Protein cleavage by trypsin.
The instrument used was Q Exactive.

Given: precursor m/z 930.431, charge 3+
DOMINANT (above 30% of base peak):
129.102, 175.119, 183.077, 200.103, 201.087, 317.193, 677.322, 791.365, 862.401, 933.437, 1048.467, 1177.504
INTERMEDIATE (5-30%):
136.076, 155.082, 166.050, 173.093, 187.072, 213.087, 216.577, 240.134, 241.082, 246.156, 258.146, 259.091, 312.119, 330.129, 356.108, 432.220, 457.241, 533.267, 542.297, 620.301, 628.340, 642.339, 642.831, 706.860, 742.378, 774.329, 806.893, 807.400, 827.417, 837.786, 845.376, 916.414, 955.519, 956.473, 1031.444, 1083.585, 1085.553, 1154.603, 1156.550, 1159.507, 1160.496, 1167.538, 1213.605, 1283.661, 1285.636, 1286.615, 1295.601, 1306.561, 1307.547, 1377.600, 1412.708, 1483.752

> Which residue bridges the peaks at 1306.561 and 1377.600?
Gap: 71.039 | Match: alanine (A) | Residue mass: 71.037

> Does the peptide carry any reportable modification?
No, there is none to report.

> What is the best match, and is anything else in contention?
AQKEIDRLEAEEAEEDAANGSTDAAR - very high, 99%

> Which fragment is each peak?
175.119 -> y1; 246.156 -> y2; 317.193 -> y3; 432.220 -> y4; 533.267 -> y5; 620.301 -> y6; 677.322 -> y7; 791.365 -> y8; 862.401 -> y9; 933.437 -> y10; 1048.467 -> y11; 1177.504 -> y12; 1306.561 -> y13; 1377.600 -> y14; 1295.601 -> y24^2; 200.103 -> b2; 457.241 -> b4; 1083.585 -> b9; 542.297 -> b9^2; 1154.603 -> b10; 1283.661 -> b11; 642.339 -> b11^2; 1412.708 -> b12; 706.860 -> b12^2; 1483.752 -> b13; 742.378 -> b13^2; 806.893 -> b14^2; 774.329 -> y8-17; 845.376 -> y9-17; 916.414 -> y10-17; 1031.444 -> y11-17; 1159.507 -> y12-18; 1160.496 -> y12-17; 183.077 -> b2-17; 173.093 -> internal EA-28; 187.072 -> internal DA; 201.087 -> internal EA; 240.134 -> internal KE-18; 241.082 -> internal EE-18; 258.146 -> internal KE; 259.091 -> internal EE; 312.119 -> internal EAE-18; 330.129 -> internal EAE; 807.400 -> b14^2 isotope

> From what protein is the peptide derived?
Nuclear segregation protein (AA0117_g9999, A0A4Q4N7A5, Alternaria alternata), residues 444 to 469 (shared; other genes: 1).